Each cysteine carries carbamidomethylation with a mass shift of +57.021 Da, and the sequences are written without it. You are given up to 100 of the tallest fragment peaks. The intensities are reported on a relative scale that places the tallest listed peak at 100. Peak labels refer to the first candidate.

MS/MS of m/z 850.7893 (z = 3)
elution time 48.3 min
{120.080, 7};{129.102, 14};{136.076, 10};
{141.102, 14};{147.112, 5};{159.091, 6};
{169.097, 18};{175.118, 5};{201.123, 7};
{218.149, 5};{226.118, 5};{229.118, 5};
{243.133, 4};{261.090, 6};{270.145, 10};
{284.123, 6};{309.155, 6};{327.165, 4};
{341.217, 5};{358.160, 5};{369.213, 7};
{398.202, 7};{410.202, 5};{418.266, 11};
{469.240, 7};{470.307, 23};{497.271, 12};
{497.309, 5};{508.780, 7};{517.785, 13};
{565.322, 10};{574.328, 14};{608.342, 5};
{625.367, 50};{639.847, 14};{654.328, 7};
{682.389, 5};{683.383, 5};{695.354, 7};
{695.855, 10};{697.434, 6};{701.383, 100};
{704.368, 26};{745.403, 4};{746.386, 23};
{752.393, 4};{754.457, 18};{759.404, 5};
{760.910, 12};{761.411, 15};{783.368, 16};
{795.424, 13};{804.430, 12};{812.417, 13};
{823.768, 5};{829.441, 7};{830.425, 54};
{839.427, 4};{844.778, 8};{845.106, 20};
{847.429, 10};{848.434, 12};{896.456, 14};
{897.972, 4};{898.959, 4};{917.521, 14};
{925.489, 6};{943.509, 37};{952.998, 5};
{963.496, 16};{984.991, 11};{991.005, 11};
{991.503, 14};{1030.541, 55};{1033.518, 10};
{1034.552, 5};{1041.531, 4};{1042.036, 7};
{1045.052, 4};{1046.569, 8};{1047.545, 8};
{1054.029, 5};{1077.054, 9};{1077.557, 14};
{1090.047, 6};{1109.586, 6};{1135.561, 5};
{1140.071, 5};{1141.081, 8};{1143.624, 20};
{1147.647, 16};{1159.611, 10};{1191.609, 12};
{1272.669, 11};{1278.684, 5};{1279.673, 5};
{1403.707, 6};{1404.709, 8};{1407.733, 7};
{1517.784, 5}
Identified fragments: [(147.112, "y1"), (218.149, "y2"), (418.266, "y4"), (701.383, "y7"), (830.425, "y8"), (943.509, "y9"), (1030.541, "y10"), (1143.624, "y11"), (1272.669, "y12"), (1403.707, "y13"), (963.496, "y18^2"), (497.309, "b5"), (625.367, "b6"), (517.785, "b10^2"), (1147.647, "b11"), (574.328, "b11^2"), (1278.684, "b12"), (639.847, "b12^2"), (1407.733, "b13"), (704.368, "b13^2"), (760.910, "b14^2"), (804.430, "b15^2"), (925.489, "b17^2"), (129.102, "y1-18"), (201.123, "y2-17"), (812.417, "y8-18"), (608.342, "b6-17"), (508.780, "b10-18^2"), (565.322, "b11-18^2"), (695.855, "b13-17^2"), (752.393, "b14-17^2"), (795.424, "b15-18^2"), (844.778, "prec-18^3"), (845.106, "prec-17^3"), (141.102, "int(PA-28)"), (169.097, "int(PA)"), (226.118, "int(QP)"), (243.133, "int(EL)"), (261.090, "int(ME)"), (284.123, "int(PAD)"), (309.155, "int(PPN)"), (369.213, "int(PSAL)"), (410.202, "int(PPNT)"), (497.271, "int(PSALQ)"), (654.328, "int(PPNTLM)"), (761.411, "b14^2 13C"), (1404.709, "y13 13C")]
Best match: KPSALQPPNTLMELSLEPADSLAK, 0.99
Molecular formula: C112H188N28O37S | Theoretical neutral mass: 2549.3411 Da | Precursor error: +2.0 ppm | Matched intensity: 62% | Cleavages seen: 13 of 23 | Measured neutral mass: 2549.346 Da | Residues the ladder does not order: K1-L5, P7-T10, P18-D20, S21-L22

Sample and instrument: Recorded for this sample: run type: standard. How were the ions fragmented? By HCD. The sample consists of synthetic peptides.